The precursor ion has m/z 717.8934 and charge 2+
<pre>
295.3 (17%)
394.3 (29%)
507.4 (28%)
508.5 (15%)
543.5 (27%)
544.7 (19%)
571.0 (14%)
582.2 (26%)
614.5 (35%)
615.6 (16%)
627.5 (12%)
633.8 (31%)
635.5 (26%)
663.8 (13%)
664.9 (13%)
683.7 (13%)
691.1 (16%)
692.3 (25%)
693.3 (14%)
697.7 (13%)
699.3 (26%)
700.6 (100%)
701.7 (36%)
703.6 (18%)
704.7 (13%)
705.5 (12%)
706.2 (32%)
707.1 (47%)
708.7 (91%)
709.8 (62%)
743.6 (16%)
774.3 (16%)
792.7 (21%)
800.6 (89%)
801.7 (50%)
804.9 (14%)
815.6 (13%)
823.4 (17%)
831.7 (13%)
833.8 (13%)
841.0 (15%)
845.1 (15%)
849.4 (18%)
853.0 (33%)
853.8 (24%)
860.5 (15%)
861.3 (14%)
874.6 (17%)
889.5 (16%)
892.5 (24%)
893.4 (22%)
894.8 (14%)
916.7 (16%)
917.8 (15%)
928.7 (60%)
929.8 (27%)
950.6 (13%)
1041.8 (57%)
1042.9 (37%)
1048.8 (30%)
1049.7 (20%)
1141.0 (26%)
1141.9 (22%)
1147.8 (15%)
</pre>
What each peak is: 295.3 b2, 394.3 b3, 507.4 b4, 543.5 y5, 571.0 y11(2+), 614.5 y6, 615.6 y6 M+1, 635.5 b5, 692.3 b6, 693.3 b6 M+1, 708.7 p-H2O(2+), 743.6 y7, 800.6 y8, 801.7 y8 M+1, 874.6 b8-H2O, 892.5 b8, 928.7 y9, 929.8 y9 M+1, 1041.8 y10, 1042.9 y10 M+1, 1048.8 b10, 1049.7 b10 M+1, 1141.0 y11, 1141.9 y11 M+1, 1147.8 b11
What it could be:
#1 YMVIQGEAGVVIR | near certain, 99%
Elemental formula: C64H107N17O18S | Mass error: +1.5 ppm | Matched intensity: 49% | Cleavages seen: 9 of 12 | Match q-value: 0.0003 | Protein: Profilin (SELMODRAFT_148414, D8RML7) | Location: 73-85

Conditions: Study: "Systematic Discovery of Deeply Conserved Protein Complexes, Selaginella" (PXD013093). The analysed material came from Selaginella moellendorffii. Conditions of this sample: run type: fraction series; material: green tissue; extract: native protein extract, size exclusion chromatography; fraction: SEC fraction 30. For digestion, trypsin was used. Instrument = Orbitrap Fusion Lumos. Fragment masses are of low resolution, good to about 0.5 m/z.